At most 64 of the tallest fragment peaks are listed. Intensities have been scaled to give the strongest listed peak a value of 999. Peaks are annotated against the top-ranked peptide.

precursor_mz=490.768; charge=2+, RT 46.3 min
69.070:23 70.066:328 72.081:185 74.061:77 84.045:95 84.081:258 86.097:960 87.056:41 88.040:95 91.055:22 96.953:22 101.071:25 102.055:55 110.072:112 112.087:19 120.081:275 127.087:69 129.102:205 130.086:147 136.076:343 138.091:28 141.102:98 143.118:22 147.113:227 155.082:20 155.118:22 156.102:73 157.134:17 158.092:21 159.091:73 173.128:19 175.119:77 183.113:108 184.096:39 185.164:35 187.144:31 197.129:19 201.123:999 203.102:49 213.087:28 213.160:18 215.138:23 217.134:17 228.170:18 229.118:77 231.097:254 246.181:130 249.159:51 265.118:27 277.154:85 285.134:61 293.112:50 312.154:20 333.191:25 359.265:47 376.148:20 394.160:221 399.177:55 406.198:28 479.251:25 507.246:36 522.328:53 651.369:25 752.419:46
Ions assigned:
72.081	imm(V)
74.061	imm(T)
84.045	imm(E-H2O)
84.081	imm(K-NH3)
86.097	imm(L/I)
88.040	a1
102.055	imm(E)
129.102	y1-H2O
130.086	y1-NH3
136.076	imm(Y)
147.113	y1
185.164	internal-LV-CO
187.144	internal-LT-CO
197.129	internal-LT-H2O
201.123	a2
203.102	internal-TE-CO
213.087	internal-TE-H2O
213.160	internal-LV
215.138	internal-LT
228.170	y2-H2O
229.118	b2
231.097	internal-TE
246.181	y2
249.159	internal-YL-CO
265.118	internal-EY-CO
277.154	internal-YL
293.112	internal-EY
312.154	b3-H2O
359.265	y3
376.148	internal-TEY-H2O
394.160	internal-TEY
406.198	internal-EYL
507.246	internal-LTEY
522.328	y4
651.369	y5
752.419	y6
Assignment: DLTEYLVK, confident
Monoisotopic mass: 979.5226 Da; Bond coverage: 6 of 7; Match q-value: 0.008; Observed mass: 979.521 Da; Order not fixed by the main ion series: D1-L2

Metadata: Peptides were produced with trypsin as the protease. Peptides were fragmented with HCD.